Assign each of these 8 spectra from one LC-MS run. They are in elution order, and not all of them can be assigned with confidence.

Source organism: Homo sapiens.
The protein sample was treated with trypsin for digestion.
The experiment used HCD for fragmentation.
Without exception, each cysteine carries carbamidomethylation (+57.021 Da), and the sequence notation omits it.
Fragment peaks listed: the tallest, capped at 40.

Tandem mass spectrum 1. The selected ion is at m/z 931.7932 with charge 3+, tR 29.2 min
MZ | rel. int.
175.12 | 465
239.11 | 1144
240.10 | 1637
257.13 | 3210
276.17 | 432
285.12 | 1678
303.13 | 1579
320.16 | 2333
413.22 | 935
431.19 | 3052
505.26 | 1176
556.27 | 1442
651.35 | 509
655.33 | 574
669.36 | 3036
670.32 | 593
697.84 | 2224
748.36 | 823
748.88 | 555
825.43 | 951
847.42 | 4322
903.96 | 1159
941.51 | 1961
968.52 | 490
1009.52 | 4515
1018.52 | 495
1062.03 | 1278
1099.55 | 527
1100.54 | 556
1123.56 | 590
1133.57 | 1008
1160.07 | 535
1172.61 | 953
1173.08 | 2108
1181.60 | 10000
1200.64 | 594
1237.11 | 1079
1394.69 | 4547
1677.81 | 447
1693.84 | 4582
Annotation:
y1 +R	175.12
y2 +T	276.17
y3 +H	413.22
y5 +NQ	655.33
y7 +GL	825.43
y9 +PS	1009.52
y9 2+	505.26
y10 +N	1123.56
y13 +PSS	1394.69
y13 2+	697.84
y14 2+ +T	748.36
y16 +PT	1693.84
y16 2+	847.42
y17 2+ +L	903.96
y19 2+ +TQ	1018.52
y20 2+ +S	1062.03
y23 2+ +PAA	1181.60
b3 +SSQ	303.13
b4 +Q	431.19
b7 +PAA	670.32
b11	1099.55
y23-H2O 2+	1172.61
y23-NH3 2+	1173.08
y24-NH3 2+	1237.11
b3-H2O	285.12
int HT	239.11
int QQ	257.13
int PAASTQ	556.27
Top hit: SSQQPAASTQLPTTPSSNPSGLNQHTR via the M+1 peak
Reliability: 0.90
Mods: none
Organism: Homo sapiens
Stretches of unproven order: S1-Q3, P5-A7, T9-Q10, P12-T13, P15-S17, P19-S20, G21-L22, N23-Q24

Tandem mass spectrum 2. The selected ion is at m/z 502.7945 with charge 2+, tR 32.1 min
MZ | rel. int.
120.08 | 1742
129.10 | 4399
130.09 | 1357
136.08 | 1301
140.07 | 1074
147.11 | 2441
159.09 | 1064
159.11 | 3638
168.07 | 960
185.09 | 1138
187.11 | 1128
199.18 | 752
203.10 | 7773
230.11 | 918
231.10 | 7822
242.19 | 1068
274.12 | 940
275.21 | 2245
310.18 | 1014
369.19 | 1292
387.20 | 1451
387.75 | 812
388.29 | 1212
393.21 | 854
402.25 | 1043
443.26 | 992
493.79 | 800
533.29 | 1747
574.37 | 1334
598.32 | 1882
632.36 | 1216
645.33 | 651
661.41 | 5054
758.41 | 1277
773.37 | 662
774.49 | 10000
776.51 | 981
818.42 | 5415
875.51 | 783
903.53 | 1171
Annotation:
y1 +K	147.11
y2 +K	275.21
y3 +L	388.29
y4 +W	574.37
y5 +S	661.41
y6 +L	774.49
y6 2+	387.75
y7 +Q[+0.9840]	903.53
b2 +TQ[+0.9840]	231.10
y1-H2O	129.10
y1-NH3	130.09
y7-H2O 2+	443.26
a2	203.10
precursor-H2O 2+	493.79
int LK	242.19
int SW	274.12
int LSW-H2O	369.19
int LSW	387.20
imm. W	159.09
Top hit: TQ[+0.9840]LSWLKK
Reliability: 0.99
Mods: deamidation on Q2
Error: +4.2 ppm
Organism: Homo sapiens
Stretches of unproven order: none

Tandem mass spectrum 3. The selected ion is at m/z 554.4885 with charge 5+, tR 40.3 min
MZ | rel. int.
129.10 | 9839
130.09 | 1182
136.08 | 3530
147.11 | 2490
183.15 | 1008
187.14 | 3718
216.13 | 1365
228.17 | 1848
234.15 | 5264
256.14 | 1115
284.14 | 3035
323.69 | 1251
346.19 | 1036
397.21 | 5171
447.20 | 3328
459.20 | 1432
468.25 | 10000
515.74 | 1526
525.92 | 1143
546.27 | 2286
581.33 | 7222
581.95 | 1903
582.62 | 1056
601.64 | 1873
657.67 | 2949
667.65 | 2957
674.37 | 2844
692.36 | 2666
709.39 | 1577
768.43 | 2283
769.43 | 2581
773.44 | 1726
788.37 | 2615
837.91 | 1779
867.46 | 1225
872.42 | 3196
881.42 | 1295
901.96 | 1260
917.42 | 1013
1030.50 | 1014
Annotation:
y1 +K	147.11
y2 +S	234.15
y3 +Y	397.21
y4 +A	468.25
y5 +I	581.33
y6 +Q	709.39
y8 +SA	867.46
b2 +KV	228.17
b5 +PWY	674.37
b6 +V	773.44
b16 2+	901.96
b16 3+	601.64
y1-H2O	129.10
y1-NH3	130.09
y2-H2O	216.13
y6-NH3	692.36
y6-H2O 2+	346.19
int PW-CO	256.14
int PW	284.14
int PWY	447.20
int VPWY	546.27
imm. Y	136.08
Top hit: KVPWYVLAGN[+0.9840]HDHLGNVSAQIAYSK
Reliability: 0.45
Competing matches: KVPWYVLAGNHDHLGN[+0.9840]VSAQIAYSK (0.40)
Organism: Homo sapiens

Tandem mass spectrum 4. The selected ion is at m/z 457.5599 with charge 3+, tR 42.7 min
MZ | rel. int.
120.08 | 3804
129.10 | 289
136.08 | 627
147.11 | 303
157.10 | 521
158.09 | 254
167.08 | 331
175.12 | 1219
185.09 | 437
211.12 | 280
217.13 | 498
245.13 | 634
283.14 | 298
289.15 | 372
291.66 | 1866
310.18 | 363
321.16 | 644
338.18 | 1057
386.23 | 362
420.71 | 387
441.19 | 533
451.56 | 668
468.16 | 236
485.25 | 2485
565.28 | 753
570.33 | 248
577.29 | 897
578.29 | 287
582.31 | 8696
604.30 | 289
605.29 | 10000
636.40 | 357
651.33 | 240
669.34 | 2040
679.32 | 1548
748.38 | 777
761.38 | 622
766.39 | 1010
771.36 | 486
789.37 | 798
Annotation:
y1 +R	175.12
y2 +Y	338.18
y3 +F	485.25
y4 +P	582.31
y4 2+	291.66
y5 +S	669.34
y6 +P	766.39
b4	605.29
b6 +PS	789.37
y1-NH3	158.09
y2-NH3	321.16
y4-NH3	565.28
y4-NH3 2+	283.14
y5-H2O	651.33
y6-H2O	748.38
b3-NH3	441.19
b6-H2O	771.36
a4	577.29
a6	761.38
precursor-H2O 3+	451.56
int PS-CO	157.10
int PS-H2O	167.08
int PS	185.09
int FP-CO	217.13
int FP	245.13
imm. F	120.08
imm. Y	136.08
Top hit: RWN[+0.9840]FPSPFYR
Reliability: 0.99
Mods: deamidation on N3
Error: +0.8 ppm
Organism: Homo sapiens
Stretches of unproven order: R1-F4

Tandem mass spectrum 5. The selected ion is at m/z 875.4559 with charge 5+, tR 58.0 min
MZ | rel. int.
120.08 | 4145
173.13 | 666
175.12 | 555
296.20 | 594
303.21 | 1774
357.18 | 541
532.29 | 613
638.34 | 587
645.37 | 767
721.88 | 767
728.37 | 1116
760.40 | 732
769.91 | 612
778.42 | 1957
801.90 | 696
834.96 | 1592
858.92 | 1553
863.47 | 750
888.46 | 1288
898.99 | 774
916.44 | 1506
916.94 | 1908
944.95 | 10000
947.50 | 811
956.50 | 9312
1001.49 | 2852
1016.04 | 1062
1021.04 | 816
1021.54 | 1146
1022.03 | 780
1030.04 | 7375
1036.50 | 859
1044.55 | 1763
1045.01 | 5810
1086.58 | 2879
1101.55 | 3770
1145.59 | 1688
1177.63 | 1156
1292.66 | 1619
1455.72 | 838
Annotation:
y1 +R	175.12
y2 +K	303.21
y4 +ND	532.29
y5 +I	645.37
y6 +D	760.40
y7 +Q	888.46
y9 +GV	1044.55
y10 +T	1145.59
y11 +F	1292.66
y12 +Y	1455.72
y12 2+	728.37
y13 2+ +F	801.90
y14 2+ +N	858.92
y15 2+ +D	916.44
y16 2+ +G	944.95
y17 2+ +L	1001.49
y18 2+ +S	1045.01
y19 2+ +L	1101.55
b13 2+	721.88
b14 2+ +I	778.42
b15 2+ +L	834.96
b16 2+ +G	863.47
b17 2+ +A	898.99
b18 2+ +D	956.50
b19 2+ +F	1030.04
b20 2+ +I	1086.58
y18-NH3 2+	1036.50
b18-H2O 2+	947.50
b19-H2O 2+	1021.04
b22-H2O 2+	1177.63
int QDI	357.18
imm. F	120.08
y15 2+ iso1	916.94
b19-H2O 2+ iso1	1021.54
Top hit: EMANAKEIARTVQILGADFILSLGDNFYFTGVQDINDKR
Reliability: 0.99
Mods: none
Error: +6.2 ppm
Organism: Homo sapiens
Stretches of unproven order: E1-Q13, G31-V32, N36-D37

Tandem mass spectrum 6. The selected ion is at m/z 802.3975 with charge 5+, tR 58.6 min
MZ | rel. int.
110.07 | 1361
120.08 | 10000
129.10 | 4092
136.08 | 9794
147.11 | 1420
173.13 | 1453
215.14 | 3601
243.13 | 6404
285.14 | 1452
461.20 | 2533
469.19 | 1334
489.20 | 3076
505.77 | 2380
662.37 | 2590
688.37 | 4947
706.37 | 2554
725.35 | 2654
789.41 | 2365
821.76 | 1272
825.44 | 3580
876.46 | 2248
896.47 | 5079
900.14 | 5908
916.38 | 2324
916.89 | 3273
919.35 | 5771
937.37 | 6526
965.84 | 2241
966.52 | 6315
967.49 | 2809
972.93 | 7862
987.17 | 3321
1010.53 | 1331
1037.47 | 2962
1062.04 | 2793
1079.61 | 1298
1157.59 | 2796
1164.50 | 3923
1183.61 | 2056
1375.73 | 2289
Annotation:
y1 +K	147.11
y9	966.52
y10 +I	1079.61
y22 3+	821.76
b2 +FH	285.14
b8	937.37
b8 2+	469.19
b11 +LGG	1164.50
y1-H2O	129.10
b8-H2O	919.35
imm. H	110.07
imm. F	120.08
imm. Y	136.08
Top hit: FHYGTEDSLGGFAYVEISSKEM[+15.9949]TVTYIEASGKSLFK
Reliability: 0.60

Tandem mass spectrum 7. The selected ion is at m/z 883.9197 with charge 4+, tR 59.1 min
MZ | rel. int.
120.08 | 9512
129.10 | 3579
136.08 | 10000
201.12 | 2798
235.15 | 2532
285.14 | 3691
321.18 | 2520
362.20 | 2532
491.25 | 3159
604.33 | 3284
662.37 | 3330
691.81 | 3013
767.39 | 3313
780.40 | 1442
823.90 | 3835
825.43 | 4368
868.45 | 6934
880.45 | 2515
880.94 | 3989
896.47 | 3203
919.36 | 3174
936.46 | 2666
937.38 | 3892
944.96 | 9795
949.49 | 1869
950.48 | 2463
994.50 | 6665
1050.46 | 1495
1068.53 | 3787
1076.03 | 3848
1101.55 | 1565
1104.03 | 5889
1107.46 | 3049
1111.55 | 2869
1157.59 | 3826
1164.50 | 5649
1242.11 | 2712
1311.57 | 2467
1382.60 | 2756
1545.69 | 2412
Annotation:
y4	362.20
y5 +E	491.25
y6 +I	604.33
y7 +Y	767.39
y8 +T	868.45
y15 2+	823.90
y16 2+ +I	880.45
y17 2+ +E	944.96
y18 2+ +V	994.50
y19 2+ +Y	1076.03
y20 2+ +A	1111.55
y23 2+ +GGF	1242.11
b2 +FH	285.14
b8	937.38
b9 +L	1050.46
b10 +G	1107.46
b11 +G	1164.50
b12 +F	1311.57
b13 +A	1382.60
b13 2+	691.81
b14 +Y	1545.69
y1-H2O	129.10
y9-H2O	949.49
y9-NH3	950.48
y17-NH3 2+	936.46
b8-H2O	919.36
int SL	201.12
imm. F	120.08
imm. Y	136.08
Top hit: FHYGTEDSLGGFAYVEISSKEM[+15.9949]TVTYIEASGK
Reliability: 0.99
Mods: oxidation on M22
Error: +3.0 ppm
Organism: Homo sapiens
Stretches of unproven order: F1-H2, Y3-S8, S18-V24, A29-K32

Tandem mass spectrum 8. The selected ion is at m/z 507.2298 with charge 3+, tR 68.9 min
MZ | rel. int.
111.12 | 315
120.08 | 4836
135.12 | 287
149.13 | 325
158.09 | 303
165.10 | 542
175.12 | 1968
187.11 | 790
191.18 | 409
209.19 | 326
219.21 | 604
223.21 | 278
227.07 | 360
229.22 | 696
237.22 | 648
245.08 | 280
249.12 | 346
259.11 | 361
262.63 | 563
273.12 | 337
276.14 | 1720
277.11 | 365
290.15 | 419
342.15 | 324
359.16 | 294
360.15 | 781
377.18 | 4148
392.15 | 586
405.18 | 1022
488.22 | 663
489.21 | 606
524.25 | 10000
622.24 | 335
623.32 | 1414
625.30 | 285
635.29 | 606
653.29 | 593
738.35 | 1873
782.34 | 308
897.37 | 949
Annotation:
y1 +R	175.12
y2 +D	290.15
y3 +S	377.18
y4 +F	524.25
y4 2+	262.63
y5 +V	623.32
y6 +D	738.35
b2 +FQ	276.14
b3 +E	405.18
b5 +TF	653.29
b6 +E	782.34
b7 +D	897.37
y1-NH3	158.09
y2-NH3	273.12
y3-NH3	360.15
b2-NH3	259.11
b4-H2O	488.22
b5-H2O	635.29
a5	625.30
int ED-H2O	227.07
int ED	245.08
int TF	249.12
int QET	359.16
int FED	392.15
imm. F	120.08
Top hit: FQETFEDVFSDR
Reliability: 0.99
Mods: none
Error: +3.2 ppm
Organism: Homo sapiens
Stretches of unproven order: F1-Q2, T4-F5